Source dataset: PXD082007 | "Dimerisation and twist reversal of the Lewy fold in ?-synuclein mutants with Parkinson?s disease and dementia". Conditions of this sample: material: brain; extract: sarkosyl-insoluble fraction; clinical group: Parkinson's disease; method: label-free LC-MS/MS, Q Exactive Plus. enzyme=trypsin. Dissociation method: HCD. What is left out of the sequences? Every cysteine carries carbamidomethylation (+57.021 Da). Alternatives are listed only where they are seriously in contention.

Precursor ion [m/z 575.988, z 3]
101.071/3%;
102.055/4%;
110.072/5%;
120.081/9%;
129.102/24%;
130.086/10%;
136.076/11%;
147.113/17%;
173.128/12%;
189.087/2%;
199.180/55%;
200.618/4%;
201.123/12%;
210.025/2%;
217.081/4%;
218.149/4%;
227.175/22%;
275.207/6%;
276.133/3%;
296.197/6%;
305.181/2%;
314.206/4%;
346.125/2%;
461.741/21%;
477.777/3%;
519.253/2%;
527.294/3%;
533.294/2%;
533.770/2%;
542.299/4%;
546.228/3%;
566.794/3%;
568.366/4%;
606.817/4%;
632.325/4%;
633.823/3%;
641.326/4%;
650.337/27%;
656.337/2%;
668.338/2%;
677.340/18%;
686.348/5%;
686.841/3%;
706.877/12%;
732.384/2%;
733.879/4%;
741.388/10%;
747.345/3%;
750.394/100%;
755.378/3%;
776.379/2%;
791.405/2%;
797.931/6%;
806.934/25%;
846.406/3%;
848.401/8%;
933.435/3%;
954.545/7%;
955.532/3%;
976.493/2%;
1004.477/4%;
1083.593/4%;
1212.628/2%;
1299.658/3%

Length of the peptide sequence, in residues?
15 amino acid residues.

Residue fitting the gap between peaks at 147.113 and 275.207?
The residue mass of lysine (K) is 128.095, which matches the gap of 128.094.

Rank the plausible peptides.
ILSLSEEGSLERHKK (99%)

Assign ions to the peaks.
750.394 is y13^2, 199.180 is a2, 650.337 is y11^2, 806.934 is y14^2, 129.102 is y1-18, 227.175 is b2, 147.113 is y1, 173.128 is int. LS-28, 706.877 is y12^2, 201.123 is int. LS, 130.086 is y1-17, 741.388 is y13-18^2, 954.545 is y8, 797.931 is y14-18^2, 275.207 is y2, 296.197 is b3-18, 110.072 is imm. H, 1083.593 is y9, 102.055 is imm. E, 606.817 is y10^2, 217.081 is int. SE, 641.326 is y11-18^2, 542.299 is y9^2, 568.366 is y4, 314.206 is b3, 477.777 is y8^2, 1299.658 is y11, 189.087 is int. SE-28, 346.125 is int. SEE, 1212.628 is y10, 533.294 is y9-18^2